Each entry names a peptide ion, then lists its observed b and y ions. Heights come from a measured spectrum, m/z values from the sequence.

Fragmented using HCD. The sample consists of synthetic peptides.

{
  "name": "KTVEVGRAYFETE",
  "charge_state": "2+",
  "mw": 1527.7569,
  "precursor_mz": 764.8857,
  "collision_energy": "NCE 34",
  "m_z": [148.060,230.150,249.108,329.218,378.151,458.261,502.780,557.329,576.314,640.835,691.359,770.452,841.489,915.421,972.442,1004.552,1071.510,1151.621,1200.553,1280.663,1299.622,1400.669],
  "relInt": [0.89,0.46,1.00,0.18,0.11,0.18,0.18,0.11,0.21,0.43,0.21,0.14,0.11,0.07,0.75,0.25,0.75,0.14,0.82,0.29,0.96,0.79],
  "label": ["y1","b2","y2","b3","y3","b4","b9++","b5","b10++","b11++","b12++","b7","b8","y7","y8","b9","y9","b10","y10","b11","y11","y12"]
}

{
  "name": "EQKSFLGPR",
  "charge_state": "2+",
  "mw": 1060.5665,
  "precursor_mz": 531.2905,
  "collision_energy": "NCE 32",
  "m_z": [175.119,258.108,272.172,329.193,402.740,442.277,466.769,473.235,589.346,676.378,804.473],
  "relInt": [0.04,0.08,0.06,0.43,0.18,0.26,0.03,0.02,0.39,1.00,0.50],
  "label": ["y1","b2","y2","y3","y7++","y4","y8++","b4","y5","y6","y7"]
}

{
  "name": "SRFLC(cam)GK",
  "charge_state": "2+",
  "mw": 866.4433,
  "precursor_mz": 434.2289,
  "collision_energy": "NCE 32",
  "m_z": [147.113,204.134,244.140,252.650,364.165,390.713,391.209,504.293,624.317,664.324,721.345],
  "relInt": [0.56,0.83,0.30,0.01,0.59,0.05,0.41,1.00,0.38,0.53,0.67],
  "label": ["y1","y2","b2","b4++","y3","y6++","b3","b4","y5","b5","b6"]
}

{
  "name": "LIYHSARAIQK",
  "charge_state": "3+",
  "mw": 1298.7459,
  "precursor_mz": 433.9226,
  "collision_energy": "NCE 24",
  "m_z": [147.113,227.175,387.235,455.764,456.756,513.298,537.296,577.327,593.838,773.463],
  "relInt": [0.02,0.09,0.03,0.13,0.01,0.01,1.00,0.05,0.20,0.05],
  "label": ["y1","b2","y7++","y8++","b8++","b9++","y9++","b10++","y10++","y7"]
}